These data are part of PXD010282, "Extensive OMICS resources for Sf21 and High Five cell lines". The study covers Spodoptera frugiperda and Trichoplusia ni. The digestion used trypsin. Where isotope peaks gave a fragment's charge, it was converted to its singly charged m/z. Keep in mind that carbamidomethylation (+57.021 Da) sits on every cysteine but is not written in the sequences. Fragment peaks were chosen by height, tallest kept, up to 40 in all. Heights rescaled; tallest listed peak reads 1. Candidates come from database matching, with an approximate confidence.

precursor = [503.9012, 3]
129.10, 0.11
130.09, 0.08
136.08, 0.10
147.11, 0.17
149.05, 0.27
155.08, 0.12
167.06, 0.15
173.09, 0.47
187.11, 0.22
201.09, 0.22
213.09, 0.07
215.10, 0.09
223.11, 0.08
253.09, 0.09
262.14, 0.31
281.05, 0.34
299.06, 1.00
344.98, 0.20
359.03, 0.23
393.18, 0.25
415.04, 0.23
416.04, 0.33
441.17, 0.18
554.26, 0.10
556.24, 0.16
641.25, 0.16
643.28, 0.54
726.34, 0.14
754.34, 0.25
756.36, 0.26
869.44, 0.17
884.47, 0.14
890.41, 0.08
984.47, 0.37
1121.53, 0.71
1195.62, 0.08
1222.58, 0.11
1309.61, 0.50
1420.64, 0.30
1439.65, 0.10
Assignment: AESTHDLLSYMDK (prob. 0.99)
Mods: none
Chemical formula: C64H100N16O24S
Precursor error: +0.0 ppm
Intensity explained: 60%
Precursor neutral mass: 1508.682 Da
Annotated peaks: 129.10 -> y1-H2O+ | 130.09 -> y1-NH3+ | 136.08 -> imm Y | 147.11 -> y1+ | 173.09 -> a2+ | 201.09 -> b2+ | 253.09 -> internal HD | 262.14 -> y2+ | 393.18 -> y3+ | 441.17 -> internal STHD | 556.24 -> y4+ | 641.25 -> b6+ | 643.28 -> y5+ | 726.34 -> a7+ | 754.34 -> b7+ | 756.36 -> y6+ | 869.44 -> y7+ | 984.47 -> y8+ | 1121.53 -> y9+ | 1222.58 -> y10+ | 1309.61 -> y11+ | 1420.64 -> y12-H2O+